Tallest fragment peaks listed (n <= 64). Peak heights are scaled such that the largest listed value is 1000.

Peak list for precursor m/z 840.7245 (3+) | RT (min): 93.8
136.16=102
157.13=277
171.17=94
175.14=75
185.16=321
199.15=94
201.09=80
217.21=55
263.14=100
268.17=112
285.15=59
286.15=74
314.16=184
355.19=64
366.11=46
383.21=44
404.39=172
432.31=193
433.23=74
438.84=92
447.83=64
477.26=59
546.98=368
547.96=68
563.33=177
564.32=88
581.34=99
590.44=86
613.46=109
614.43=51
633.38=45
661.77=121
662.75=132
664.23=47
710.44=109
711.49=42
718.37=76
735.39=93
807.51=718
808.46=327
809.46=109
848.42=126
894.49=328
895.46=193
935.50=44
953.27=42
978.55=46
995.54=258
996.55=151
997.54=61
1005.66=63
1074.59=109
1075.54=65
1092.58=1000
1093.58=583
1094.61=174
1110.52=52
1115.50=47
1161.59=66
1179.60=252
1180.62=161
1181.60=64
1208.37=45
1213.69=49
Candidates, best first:
- ALEYSNGIFDCQSPTSPFMGSLR	99%
Modifications: none; Formula: C110H166N28O36S2; Monoisotopic mass: 2519.1461 Da; Mass error: +2.2 ppm; Share of listed intensity explained: 74%; Backbone bonds with an ion: 15 of 22; Source protein: Liprin-beta-1 (Ppfibp1, Q8C8U0); Location: 25-47; Organism: Mus musculus; Neutral mass: 2519.152 Da
Identified fragments: 1092.58: y10; 807.51: y7; 1093.58: y10 M+1; 546.98: y10^2+; 894.49: y8; 808.46: y7 M+1; 185.16: b2; 157.13: a2 or y1-H2O; 995.54: y9 or b9; 1179.60: y11; 895.46: y8 M+1; 432.31: y4; 314.16: b3; 563.33: y5; 404.39: y7^2+; 1180.62: y11 M+1; 848.42: b8; 710.44: y6; 1074.59: y10-H2O; 136.16: imm Y; 581.34: y11-H2O^2+; 735.39: b7; 590.44: y11^2+; 718.37: b7-NH3; 175.14: y1; 433.23: y4 M+1; 286.15: a3; 1161.59: y11-H2O; 447.83: y8^2+; 477.26: b4; 1110.52: b10; 1213.69: b11; 711.49: y6 M+1

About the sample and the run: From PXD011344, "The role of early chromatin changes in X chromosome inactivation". Origin (species): Mus musculus. The sample: strain: TX1072 female embryonic stem cell line or derived clone; material: embryonic stem cell nuclear extract; extract: anti-FLAG immunoprecipitation, on-bead digest. Digestion was done with trypsin. Acquisition: HCD on Orbitrap Fusion. MS2 resolution: low (0.5 m/z tolerance).